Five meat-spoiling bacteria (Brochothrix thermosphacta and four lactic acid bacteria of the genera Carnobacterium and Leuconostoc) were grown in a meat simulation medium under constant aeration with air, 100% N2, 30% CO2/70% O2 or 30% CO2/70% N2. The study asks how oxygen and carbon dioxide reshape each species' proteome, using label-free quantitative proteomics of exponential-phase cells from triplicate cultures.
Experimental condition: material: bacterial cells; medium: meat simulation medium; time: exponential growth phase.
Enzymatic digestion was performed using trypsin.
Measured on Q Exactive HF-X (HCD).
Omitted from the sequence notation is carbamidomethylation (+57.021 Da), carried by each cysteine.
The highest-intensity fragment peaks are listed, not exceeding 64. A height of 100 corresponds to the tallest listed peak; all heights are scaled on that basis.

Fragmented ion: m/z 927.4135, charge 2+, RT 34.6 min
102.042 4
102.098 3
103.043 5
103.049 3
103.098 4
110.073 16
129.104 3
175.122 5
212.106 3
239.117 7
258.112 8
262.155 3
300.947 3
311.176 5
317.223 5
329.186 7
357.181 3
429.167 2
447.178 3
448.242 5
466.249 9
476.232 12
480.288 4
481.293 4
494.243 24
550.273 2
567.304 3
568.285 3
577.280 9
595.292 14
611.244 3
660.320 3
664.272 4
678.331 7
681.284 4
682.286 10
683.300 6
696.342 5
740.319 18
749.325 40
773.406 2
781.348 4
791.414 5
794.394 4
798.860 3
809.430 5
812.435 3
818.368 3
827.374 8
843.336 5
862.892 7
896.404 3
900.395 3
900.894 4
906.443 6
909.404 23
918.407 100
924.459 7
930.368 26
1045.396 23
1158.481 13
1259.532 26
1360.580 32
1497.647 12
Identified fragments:
175.122: y1 +R
262.155: y2 +S
683.300: y6
843.336: y7 +C
930.368: y8 +S
1045.396: y9 +D
1158.481: y10 +I
1259.532: y11 +T
1360.580: y12 +T
1497.647: y13 +H
749.325: y13++
798.860: y14++ +V
827.374: y15++ +G
862.892: y16++ +A
258.112: b3 +EAG
357.181: b4 +V
494.243: b5 +H
595.292: b6 +T
696.342: b7 +T
809.430: b8 +I
924.459: b9 +D
740.319: y13-H2O++
818.368: y15-H2O++
476.232: b5-H2O
577.280: b6-H2O
678.331: b7-H2O
791.414: b8-H2O
906.443: b9-H2O
329.186: a4
466.249: a5
918.407: parent-H2O++
239.117: internal HT
110.073: imm. H
First choice: EAGVHTTIDSCGGCFSR 0.99
Modifications: only the fixed ones
Chemical formula: C74H116N24O28S2
Theoretical neutral mass: 1852.7832 Da
Explained intensity: 78%
Cleavages seen: 13 of 16
From protein: Pyruvate formate-lyase-activating enzyme (pflA, A0A1D2L398)
Species: Brochothrix thermosphacta
Residues whose order the peaks leave open: G12-F15